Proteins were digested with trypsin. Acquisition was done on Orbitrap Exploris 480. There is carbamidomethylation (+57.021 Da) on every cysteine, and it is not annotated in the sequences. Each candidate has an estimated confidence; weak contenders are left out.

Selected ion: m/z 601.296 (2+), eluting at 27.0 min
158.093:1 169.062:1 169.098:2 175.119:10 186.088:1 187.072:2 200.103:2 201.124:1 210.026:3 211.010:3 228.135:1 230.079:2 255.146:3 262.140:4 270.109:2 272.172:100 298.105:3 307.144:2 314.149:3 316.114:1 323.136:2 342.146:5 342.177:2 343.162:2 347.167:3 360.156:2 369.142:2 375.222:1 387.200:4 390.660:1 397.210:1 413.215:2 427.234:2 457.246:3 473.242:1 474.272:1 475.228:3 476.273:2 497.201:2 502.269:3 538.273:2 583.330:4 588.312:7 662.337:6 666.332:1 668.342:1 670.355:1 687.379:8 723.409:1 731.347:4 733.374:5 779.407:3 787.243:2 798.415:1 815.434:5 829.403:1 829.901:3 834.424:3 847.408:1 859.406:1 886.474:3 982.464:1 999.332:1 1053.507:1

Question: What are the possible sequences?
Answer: EGEAQVIQGDR
Estimated confidence: secure, 99%

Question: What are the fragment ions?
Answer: 175.119 [y1], 347.167 [y3], 475.228 [y4], 588.312 [y5], 687.379 [y6], 815.434 [y7], 886.474 [y8], 187.072 [b2], 316.114 [b3], 158.093 [y1-17], 670.355 [y6-17], 798.415 [y7-17], 169.062 [b2-18], 298.105 [b3-18], 369.142 [b4-18], 497.201 [b5-18]

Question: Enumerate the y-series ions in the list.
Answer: y1, y3, y4, y5, y6, y7 and y8.